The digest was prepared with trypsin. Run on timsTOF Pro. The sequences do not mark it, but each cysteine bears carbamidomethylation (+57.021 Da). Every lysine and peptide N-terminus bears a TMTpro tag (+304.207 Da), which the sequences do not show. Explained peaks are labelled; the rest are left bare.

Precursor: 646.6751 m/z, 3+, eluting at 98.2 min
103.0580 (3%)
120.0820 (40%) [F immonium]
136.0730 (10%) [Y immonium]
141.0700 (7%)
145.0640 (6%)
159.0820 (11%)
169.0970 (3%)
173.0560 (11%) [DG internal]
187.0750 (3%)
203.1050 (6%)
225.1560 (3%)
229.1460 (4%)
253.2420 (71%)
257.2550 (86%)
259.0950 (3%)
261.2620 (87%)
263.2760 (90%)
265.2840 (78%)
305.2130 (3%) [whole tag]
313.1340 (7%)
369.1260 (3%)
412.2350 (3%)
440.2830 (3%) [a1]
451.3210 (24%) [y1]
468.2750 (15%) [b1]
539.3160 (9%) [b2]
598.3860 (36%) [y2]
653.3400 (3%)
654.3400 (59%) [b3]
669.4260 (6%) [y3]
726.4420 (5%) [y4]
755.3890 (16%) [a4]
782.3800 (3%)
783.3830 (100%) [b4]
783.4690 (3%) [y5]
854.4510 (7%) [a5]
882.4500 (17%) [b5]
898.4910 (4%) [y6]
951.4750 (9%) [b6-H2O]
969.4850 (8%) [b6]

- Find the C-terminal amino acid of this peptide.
  K, lysine.

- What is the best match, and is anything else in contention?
  YADEVSADGGAFK
How sure: 99%
Alternative assignments: none in contention

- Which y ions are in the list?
  y1, y2, y3, y4, y5 and y6.

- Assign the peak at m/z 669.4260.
  m/z 669.4260: y3, the last 3 residues (AFK), charge 1+.

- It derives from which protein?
  Signal recognition particle subunit SRP68 (Srp68, A0A9J7GBS4), residues 491 to 503; the same sequence is also encoded elsewhere (other genes: 3).

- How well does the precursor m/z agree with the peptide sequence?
  The m/z calculates to 646.6749, so the error is +0.4 ppm.